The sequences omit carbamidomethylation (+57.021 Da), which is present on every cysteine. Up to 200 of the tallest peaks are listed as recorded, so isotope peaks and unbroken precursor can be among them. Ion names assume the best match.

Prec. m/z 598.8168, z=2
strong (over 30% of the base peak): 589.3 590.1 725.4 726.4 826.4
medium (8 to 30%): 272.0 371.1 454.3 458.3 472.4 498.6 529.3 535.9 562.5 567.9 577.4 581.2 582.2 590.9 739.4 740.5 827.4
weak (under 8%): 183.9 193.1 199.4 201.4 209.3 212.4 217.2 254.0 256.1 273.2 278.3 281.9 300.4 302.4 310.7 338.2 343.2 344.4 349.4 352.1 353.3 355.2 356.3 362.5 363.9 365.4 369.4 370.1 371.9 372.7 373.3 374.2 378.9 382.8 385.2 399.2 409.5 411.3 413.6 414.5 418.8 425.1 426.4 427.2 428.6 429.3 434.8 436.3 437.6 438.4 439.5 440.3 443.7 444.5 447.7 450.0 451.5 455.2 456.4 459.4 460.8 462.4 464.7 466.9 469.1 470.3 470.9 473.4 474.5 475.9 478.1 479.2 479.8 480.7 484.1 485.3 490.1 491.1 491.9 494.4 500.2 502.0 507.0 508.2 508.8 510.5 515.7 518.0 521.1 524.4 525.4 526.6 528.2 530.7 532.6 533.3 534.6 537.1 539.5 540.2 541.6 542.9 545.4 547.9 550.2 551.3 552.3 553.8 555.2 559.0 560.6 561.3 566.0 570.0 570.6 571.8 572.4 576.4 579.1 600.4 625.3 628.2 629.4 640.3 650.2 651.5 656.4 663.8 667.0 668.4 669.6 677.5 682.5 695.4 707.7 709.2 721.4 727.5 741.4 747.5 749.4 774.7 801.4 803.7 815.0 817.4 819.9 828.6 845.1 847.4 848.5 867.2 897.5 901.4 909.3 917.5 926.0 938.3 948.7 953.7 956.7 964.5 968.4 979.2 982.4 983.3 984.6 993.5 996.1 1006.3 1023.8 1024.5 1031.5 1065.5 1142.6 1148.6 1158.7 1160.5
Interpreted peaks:
  272.0 b3
  371.1 b4
  440.3 y4-H2O
  454.3 b5-H2O
  458.3 y4
  459.4 y4 isotope
  472.4 b5
  473.4 b5 isotope
  498.6 y10++
  529.3 y5
  590.1 prec-H2O++
  668.4 b7
  721.4 b8-H2O
  725.4 y7
  726.4 y7 isotope
  739.4 b8
  826.4 y8
  827.4 y8 isotope
Ranked matches:
* AEAVTPVAPGER: secure
Calculated mass: 1195.6197 Da; Explained intensity: 44%; Backbone bonds with an ion: 6 of 11; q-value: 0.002; Protein match: Phosphatidylglycerol/phosphatidylinositol transfer protein (M408DRAFT_244127, A0A0C3AVZ0); Protein positions: 29-40; Termini: one end was not made by the enzyme; Residues whose order the peaks leave open: A1-E2, P6-V7, P9-R12

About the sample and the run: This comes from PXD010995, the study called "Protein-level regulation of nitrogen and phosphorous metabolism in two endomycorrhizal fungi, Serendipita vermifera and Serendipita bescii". Sample: Serendipita vermifera MAFF 305830. Fungal material lysed in SDS buffer, proteins TCA-precipitated, denatured, reduced and trypsin-digested; peptides analysed by two-dimensional LC-MS/MS on an LTQ Orbitrap. Recorded for this sample: method: 2D LC-MS/MS, LTQ Orbitrap. The protease here was trypsin. Fragment m/z values are accurate only to about 0.5.